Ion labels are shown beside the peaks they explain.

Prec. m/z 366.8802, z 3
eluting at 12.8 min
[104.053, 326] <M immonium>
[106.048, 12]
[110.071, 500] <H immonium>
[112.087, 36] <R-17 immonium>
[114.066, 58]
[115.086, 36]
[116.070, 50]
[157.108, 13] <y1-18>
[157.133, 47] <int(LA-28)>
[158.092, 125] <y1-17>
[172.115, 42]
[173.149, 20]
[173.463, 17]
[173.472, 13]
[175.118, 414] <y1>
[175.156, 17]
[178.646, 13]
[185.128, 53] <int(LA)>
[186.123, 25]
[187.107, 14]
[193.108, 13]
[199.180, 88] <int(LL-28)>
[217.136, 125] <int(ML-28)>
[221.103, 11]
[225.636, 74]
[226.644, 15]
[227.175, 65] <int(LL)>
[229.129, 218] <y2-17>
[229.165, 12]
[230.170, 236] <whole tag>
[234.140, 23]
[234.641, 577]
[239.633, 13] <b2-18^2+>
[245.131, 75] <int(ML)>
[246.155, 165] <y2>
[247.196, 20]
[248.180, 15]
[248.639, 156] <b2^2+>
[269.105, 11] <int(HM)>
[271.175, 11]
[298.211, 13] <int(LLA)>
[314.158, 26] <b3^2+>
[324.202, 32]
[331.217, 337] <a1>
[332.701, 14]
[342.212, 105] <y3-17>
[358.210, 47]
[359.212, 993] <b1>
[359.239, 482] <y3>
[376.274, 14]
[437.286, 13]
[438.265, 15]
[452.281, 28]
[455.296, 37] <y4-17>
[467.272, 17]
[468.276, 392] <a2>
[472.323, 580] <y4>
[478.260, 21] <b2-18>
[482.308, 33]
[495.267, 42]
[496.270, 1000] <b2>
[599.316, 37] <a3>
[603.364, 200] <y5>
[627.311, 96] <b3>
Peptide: (tmt)-EHMLLAR - secure, 99%
Modifications: a TMT 6/10/11-plex tag on the N-terminus | Formula: C45[13C]4H84N13[15N]O12S | Theoretical neutral mass: 1097.6218 Da | Bonds covered: 6 of 6 | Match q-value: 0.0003 | From protein: Elongation factor Tu (CTHT_0065730, G0SGB5) | Protein positions: 160-166 | Neutral mass: 1097.619 Da

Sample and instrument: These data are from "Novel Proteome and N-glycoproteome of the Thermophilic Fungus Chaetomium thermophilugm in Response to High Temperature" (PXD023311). The analysed material came from Thermochaetoides thermophila. Sample details: strain: CGMCC 3.17990; material: mycelium; medium: CCM medium; time: 3 days growth; temperature: 30, 50 and 55 °C mixed in one TMT set; fraction: 7. Digestion enzyme: trypsin. Peptides were fragmented with HCD and the spectra were recorded on Q Exactive Plus.